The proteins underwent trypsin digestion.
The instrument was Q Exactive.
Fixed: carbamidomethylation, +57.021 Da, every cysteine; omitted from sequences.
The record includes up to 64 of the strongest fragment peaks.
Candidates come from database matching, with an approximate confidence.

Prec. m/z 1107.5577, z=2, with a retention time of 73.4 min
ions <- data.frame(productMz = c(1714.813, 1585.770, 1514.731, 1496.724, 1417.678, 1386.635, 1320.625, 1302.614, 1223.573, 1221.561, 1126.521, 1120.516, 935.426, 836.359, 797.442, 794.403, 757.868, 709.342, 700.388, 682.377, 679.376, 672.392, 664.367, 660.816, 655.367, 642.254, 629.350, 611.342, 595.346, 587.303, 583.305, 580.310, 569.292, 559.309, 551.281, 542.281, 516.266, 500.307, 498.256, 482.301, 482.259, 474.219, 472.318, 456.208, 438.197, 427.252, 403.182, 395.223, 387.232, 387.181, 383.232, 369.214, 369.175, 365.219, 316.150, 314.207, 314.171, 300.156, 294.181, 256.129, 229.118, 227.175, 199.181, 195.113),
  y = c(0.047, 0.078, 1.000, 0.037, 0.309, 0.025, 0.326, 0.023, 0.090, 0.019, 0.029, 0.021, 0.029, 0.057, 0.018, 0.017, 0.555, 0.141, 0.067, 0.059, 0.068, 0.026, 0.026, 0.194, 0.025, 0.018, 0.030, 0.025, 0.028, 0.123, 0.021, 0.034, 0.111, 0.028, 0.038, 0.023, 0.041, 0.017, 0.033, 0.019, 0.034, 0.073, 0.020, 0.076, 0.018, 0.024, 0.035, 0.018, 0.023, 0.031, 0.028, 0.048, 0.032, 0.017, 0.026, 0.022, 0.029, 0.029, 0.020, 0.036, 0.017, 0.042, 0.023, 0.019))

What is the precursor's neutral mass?
That works out to 2213.101 Da: (m/z − 1.00728) × 2.

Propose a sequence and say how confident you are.
* ILSSVEAPPPPGGSMDVGQTFK - 0.99

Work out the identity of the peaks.
195.113 (internal PP) | 199.181 (a2) | 227.175 (b2) | 229.118 (internal VE) | 294.181 (y2) | 300.156 (internal VEA) | 314.207 (b3) | 316.150 (internal SVE) | 383.232 (b4-18) | 403.182 (internal SSVE) | 482.301 (b5-18) | 500.307 (b5) | 580.310 (y5) | 611.342 (b6-18) | 629.350 (b6) | 660.816 (y13(2+)) | 672.392 (a7) | 679.376 (y6) | 682.377 (b7-18) | 700.388 (b7) | 709.342 (y14(2+)) | 757.868 (y15(2+)) | 794.403 (y7) | 797.442 (b8) | 1126.521 (y11) | 1223.573 (y12) | 1302.614 (y13-18) | 1320.625 (y13) | 1417.678 (y14) | 1496.724 (y15-18) | 1514.731 (y15) | 1585.770 (y16) | 1714.813 (y17)

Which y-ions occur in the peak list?
y2, y5, y6, y7, y11, y12, y13, y14, y15, y16 and y17.